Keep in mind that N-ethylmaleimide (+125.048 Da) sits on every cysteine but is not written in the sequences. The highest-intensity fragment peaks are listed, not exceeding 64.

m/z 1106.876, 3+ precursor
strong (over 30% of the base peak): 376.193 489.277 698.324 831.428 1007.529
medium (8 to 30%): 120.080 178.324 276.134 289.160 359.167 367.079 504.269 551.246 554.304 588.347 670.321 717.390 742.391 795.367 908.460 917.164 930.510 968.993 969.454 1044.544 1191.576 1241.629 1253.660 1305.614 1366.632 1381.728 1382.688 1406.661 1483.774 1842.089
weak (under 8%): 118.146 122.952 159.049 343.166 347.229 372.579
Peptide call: IGQDHFPLVVFQTGSGTQTNM(ox)NVNEVISNR, firm
Modifications: oxidation on M21 | Elemental formula: C142H224N42O48S | Theoretical neutral mass: 3317.6099 Da | Bonds covered: 18 of 29 | Stretches of unproven order: I1-H5, V10-F11, T13-Q18, N29-R30
Ion assignments: 120.080 -> F immonium | 276.134 -> b5 2+ | 289.160 -> y2 | 359.167 -> y3-NH3 | 376.193 -> y3 | 489.277 -> y4 | 504.269 -> b9 2+ | 588.347 -> y5 | 698.324 -> b6 | 717.390 -> y6 | 795.367 -> b7 | 831.428 -> y7 | 908.460 -> b8 | 930.510 -> y8 | 969.454 -> y18 2+ | 1007.529 -> b9 | 1044.544 -> y9 | 1191.576 -> y10 | 1241.629 -> y11-CH4SO | 1253.660 -> b11 | 1305.614 -> y11 | 1381.728 -> b12 | 1406.661 -> y12

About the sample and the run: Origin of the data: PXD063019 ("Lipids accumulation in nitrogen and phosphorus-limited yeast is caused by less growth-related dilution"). Organisms in this study: Yarrowia lipolytica and Rhodotorula toruloides. The protease here was trypsin. Fragmented using HCD.